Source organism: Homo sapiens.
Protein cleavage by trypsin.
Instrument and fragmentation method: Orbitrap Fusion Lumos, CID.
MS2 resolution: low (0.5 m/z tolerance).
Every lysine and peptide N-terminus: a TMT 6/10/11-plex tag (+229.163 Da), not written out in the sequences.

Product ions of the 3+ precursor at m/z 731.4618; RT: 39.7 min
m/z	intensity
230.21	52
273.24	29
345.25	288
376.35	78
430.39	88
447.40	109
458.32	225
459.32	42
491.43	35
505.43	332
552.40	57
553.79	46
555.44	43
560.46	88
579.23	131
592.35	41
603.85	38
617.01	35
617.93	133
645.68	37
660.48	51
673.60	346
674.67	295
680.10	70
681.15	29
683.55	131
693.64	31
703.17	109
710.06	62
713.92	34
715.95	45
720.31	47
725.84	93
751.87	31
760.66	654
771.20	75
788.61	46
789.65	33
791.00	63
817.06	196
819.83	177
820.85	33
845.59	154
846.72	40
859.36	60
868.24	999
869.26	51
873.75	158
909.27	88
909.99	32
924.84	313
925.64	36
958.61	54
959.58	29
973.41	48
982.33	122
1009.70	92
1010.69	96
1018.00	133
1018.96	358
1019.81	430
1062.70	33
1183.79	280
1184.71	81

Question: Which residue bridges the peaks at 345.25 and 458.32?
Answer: The gap amounts to 113.07; the matching residue is leucine or isoleucine (L/I) at residue mass 113.08.

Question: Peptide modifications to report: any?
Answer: No, nothing to report.

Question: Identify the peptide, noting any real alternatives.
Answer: DLPPKPQLGDLLAK
Confidence: very strong, 99%
Close rivals: n/a

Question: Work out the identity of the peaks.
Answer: 868.24 [y12^2] | 760.66 [b10^2] | 673.60 [y4] | 505.43 [b5^2] | 924.84 [y13^2] | 345.25 [b1] | 1183.79 [y9] | 458.32 [b2] | 817.06 [b11^2] | 819.83 [y11^2] | 873.75 [b12^2] | 845.59 [y6] | 617.93 [b7^2] | 579.23 [y12^3] | 703.17 [b9^2] | 447.40 [y2] | 725.84 [prec-H2O^3] | 1009.70 [b5] | 430.39 [a2 or y2-NH3] | 909.27 [b13^2] | 560.46 [y3] | 1184.71 [y9 M+1] | 376.35 [y1] | 771.20 [y10^2] | 958.61 [y7] | 788.61 [y5] | 555.44 [b3] | 459.32 [b2 M+1] | 592.35 [y9^2] | 846.72 [y6 M+1] | 959.58 [y7 M+1]